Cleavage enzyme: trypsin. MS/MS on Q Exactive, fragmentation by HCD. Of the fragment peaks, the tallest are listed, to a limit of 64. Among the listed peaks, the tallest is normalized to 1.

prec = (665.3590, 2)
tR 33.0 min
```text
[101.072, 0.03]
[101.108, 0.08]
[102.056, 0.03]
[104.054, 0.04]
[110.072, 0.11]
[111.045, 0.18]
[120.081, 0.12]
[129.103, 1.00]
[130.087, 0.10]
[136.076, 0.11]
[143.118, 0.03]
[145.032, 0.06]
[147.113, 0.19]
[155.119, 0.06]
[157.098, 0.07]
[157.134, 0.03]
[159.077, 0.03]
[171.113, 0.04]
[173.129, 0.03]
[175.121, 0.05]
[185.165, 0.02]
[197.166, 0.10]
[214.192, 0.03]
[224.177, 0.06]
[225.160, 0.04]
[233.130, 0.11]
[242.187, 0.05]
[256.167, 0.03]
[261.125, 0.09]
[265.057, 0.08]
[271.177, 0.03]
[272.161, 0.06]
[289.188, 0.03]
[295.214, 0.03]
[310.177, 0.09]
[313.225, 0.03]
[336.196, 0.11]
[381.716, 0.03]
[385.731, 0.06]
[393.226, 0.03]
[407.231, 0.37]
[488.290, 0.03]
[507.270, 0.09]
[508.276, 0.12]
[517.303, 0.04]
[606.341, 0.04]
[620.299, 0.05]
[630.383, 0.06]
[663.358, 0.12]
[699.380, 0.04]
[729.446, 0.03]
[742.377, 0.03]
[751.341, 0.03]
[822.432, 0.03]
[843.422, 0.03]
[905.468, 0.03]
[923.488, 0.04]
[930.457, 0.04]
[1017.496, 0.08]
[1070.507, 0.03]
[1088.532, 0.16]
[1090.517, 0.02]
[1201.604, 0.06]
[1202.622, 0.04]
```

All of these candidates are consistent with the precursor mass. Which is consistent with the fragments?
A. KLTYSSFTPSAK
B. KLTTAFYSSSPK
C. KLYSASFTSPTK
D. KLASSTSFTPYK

Option D, KLASSTSFTPYK. Per candidate, the matched b and y ions number 4 for A, 4 for B, 4 for C and 14 for D.

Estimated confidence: 99%
Fragment assignments: {"147.113": "y1", "310.177": "y2", "407.231": "y3", "508.276": "y4", "742.377": "y6", "843.422": "y7", "930.457": "y8", "1017.496": "y9", "1088.532": "y10", "1201.604": "y11", "242.187": "b2", "313.225": "b3", "822.432": "b8", "923.488": "b9", "129.103": "y1-18", "130.087": "y1-17", "1070.507": "y10-18", "224.177": "b2-18", "225.160": "b2-17", "295.214": "b3-18", "905.468": "b9-18", "101.108": "a1", "214.192": "a2", "272.161": "internal LAS", "120.081": "imm F", "136.076": "imm Y"}